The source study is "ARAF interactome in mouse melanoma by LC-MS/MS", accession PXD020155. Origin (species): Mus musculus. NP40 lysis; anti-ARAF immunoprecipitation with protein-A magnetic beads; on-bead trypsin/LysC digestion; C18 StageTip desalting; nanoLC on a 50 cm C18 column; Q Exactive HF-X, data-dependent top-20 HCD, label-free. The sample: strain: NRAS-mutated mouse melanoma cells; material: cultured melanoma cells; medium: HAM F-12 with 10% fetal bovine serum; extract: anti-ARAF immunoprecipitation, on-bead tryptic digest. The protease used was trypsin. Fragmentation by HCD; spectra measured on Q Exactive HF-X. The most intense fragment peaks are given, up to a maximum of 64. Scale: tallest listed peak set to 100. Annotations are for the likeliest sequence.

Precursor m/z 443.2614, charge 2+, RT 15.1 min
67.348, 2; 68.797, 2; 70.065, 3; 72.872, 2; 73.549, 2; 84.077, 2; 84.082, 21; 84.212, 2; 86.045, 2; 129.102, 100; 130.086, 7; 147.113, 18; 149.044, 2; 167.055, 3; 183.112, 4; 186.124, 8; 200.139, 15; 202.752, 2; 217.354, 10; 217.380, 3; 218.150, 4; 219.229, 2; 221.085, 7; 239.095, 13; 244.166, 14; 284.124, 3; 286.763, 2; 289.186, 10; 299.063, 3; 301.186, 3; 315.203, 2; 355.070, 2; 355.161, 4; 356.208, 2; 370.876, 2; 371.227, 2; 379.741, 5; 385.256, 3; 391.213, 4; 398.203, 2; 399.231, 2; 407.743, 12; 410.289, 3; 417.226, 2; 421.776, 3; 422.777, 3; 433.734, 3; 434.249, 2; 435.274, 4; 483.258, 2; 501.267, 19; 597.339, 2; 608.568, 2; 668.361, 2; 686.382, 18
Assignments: y1 +K at 147.113, y2 +A at 218.150, y3 +A at 289.186, y5 +PD at 501.267, y7 +GK at 686.382, y8²⁺ +K at 407.743, b2 +AK at 200.139, b4 +GK at 385.256, b6 +PD at 597.339, y1-H2O at 129.102, y1-NH3 at 130.086, y5-H2O at 483.258, y8-NH3²⁺ at 399.231, b2-NH3 at 183.112, PDA internal at 284.124, PDAA internal at 355.161, GKPD internal at 398.203, P immonium at 70.065, K-NH3 immonium at 84.082
Peptide: AKGKPDAAK
How sure: 0.99
Precursor error: +0.3 ppm | Backbone bonds with an ion: 6 of 8 | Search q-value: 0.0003 | Observed mass: 884.508 Da